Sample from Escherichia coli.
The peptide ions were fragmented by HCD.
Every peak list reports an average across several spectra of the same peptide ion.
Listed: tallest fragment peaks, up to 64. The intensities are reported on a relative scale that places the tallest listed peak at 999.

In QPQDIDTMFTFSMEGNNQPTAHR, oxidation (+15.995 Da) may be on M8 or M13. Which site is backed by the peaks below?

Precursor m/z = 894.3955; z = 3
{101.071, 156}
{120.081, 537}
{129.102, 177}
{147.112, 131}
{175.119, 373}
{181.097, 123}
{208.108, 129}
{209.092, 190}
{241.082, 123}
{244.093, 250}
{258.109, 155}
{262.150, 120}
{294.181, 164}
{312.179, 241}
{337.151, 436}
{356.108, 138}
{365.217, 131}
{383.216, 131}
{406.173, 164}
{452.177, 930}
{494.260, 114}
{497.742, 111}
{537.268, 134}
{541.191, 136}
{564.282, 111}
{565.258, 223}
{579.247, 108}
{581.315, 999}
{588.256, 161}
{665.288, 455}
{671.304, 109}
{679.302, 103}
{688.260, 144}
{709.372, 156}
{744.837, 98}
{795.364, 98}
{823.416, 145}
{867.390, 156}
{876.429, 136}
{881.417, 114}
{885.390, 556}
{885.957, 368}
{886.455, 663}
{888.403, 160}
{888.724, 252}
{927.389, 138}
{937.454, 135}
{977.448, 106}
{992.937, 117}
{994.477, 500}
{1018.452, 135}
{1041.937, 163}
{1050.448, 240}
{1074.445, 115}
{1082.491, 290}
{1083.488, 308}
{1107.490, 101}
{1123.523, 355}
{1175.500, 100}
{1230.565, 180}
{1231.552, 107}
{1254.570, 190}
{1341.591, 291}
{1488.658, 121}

The site turns out to be M8: QPQDIDTM(+15.99)FTFSMEGNNQPTAHR. Checked against y11+ at 1254.570, y12+ at 1341.591 and y13+ at 1488.658: M8 fits, no fit for M13.

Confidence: 0.99
Labelled peaks: 101.07 = a1+; 120.08 = F immonium; 175.12 = y1+; 208.11 = b2-H2O+; 209.09 = b2-NH3+; 244.09 = int QD; 312.18 = y2+; 337.15 = b3-NH3+; 383.22 = y3+; 452.18 = b4-NH3+; 497.74 = y9++; 564.28 = b5-H2O+; 565.26 = b5-NH3+; 581.32 = y5+; 671.30 = y12++; 679.30 = b6-H2O+; 709.37 = y6+; 744.84 = y13++; 795.36 = y14++; 823.42 = y7+; 888.40 = precursor-H2O+++; 888.72 = precursor-NH3+++; 927.39 = b8-H2O+; 937.45 = y8+; 977.45 = y9-NH3+; 992.94 = y17++; 994.48 = y9+; 1018.45 = y18-CH4SO++; 1041.94 = y18-NH3++; 1050.45 = y18++; 1074.45 = b9-H2O+; 1123.52 = y10+; 1175.50 = b10-H2O+; 1254.57 = y11+; 1341.59 = y12+; 1488.66 = y13+